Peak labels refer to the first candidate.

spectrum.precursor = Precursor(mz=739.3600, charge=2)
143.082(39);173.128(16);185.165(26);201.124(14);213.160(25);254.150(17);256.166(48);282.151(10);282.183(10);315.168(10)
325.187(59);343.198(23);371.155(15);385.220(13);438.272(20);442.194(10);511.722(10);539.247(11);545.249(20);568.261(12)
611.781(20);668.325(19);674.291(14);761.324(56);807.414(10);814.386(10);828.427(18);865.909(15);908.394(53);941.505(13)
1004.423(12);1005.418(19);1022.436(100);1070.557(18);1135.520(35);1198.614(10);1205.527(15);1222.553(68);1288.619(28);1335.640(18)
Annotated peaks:
* 385.220 = y3 +HTK
* 545.249 = y4 +C[Carbamidomethyl]
* 674.291 = y5 +E
* 761.324 = y6 +S
* 908.394 = y7 +F
* 1022.436 = y8 +N
* 511.722 = y8++
* 1135.520 = y9 +L
* 568.261 = y9++
* 1222.553 = y10 +S
* 611.781 = y10++
* 1335.640 = y11 +L
* 668.325 = y11++
* 143.082 = b1 +[Carbamyl]-V
* 256.166 = b2 +L
* 343.198 = b3 +S
* 1004.423 = y8-H2O
* 1005.418 = y8-NH3
* 1205.527 = y10-NH3
* 325.187 = b3-H2O
* 438.272 = b4-H2O
* 173.128 = internal LS-CO
* 201.124 = internal LS
* 315.168 = internal SLN
Ranking: {"[Carbamyl]-VLSLNFSEC[Carbamidomethyl]HTK": "almost certain, 99%"}
Calculated monoisotopic mass: 1476.7031 Da
Intensity explained: 74%
Cleavages seen: 9 of 11
From protein: Ras GTPase-activating protein-binding protein 2 (G3BP2, Q9UN86)
Order taken from the database: H10-K12

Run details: Sample species: Homo sapiens. Enzyme used for proteolysis: trypsin. Precursors were fragmented using HCD.